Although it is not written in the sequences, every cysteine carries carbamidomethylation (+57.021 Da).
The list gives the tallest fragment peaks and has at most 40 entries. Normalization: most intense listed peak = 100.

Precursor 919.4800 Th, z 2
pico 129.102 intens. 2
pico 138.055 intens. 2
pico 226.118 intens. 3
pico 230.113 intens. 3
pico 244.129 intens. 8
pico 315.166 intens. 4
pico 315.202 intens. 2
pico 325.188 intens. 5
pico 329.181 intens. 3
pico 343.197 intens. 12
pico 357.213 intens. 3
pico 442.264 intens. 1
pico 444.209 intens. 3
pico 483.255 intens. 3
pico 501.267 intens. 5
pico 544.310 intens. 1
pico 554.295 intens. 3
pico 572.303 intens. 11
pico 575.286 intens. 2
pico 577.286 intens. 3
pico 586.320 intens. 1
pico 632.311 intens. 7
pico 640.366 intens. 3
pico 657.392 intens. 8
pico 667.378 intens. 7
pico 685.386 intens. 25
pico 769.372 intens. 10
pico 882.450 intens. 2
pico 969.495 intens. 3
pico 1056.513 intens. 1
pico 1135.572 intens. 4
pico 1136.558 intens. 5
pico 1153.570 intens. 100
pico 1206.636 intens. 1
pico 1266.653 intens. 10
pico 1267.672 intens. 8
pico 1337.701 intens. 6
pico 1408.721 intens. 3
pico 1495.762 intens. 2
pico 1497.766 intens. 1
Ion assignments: 575.286 (y5+), 632.311 (y6+ +G), 769.372 (y7+ +H), 882.450 (y8+ +I), 969.495 (y9+ +S), 1056.513 (y10+ +S), 1153.570 (y11+ +P), 577.286 (y11++), 1266.653 (y12+ +I), 1337.701 (y13+ +A), 1408.721 (y14+ +A), 1495.762 (y15+ +S), 244.129 (b2+ +KN[Deamidated]), 343.197 (b3+ +V), 501.267 (b5+ +SA), 572.303 (b6+ +A), 685.386 (b7+ +I), 1206.636 (b12+), 1135.572 (y11-H2O+), 1136.558 (y11-NH3+), 226.118 (b2-H2O+), 325.188 (b3-H2O+), 483.255 (b5-H2O+), 554.295 (b6-H2O+), 667.378 (b7-H2O+), 315.202 (a3+), 544.310 (a6+), 657.392 (a7+), 230.113 (int. SAA), 329.181 (int. VSAA)
Putative IDs:
1. KN[Deamidated]VSAAIPSSIHGSANQR: firm, 99%
Chemical formula: C76H128N26O27 | Calculated mass: 1836.9442 Da | Intensity explained: 90% | Protein: V-set and transmembrane domain-containing protein 2A (VSTM2A, Q8TAG5) | Measured neutral mass: 1836.945 Da | Residues the ladder does not order: K1-N2, S14-R18

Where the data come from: Organism: Homo sapiens. Cleaved with trypsin. Acquired with HCD fragmentation.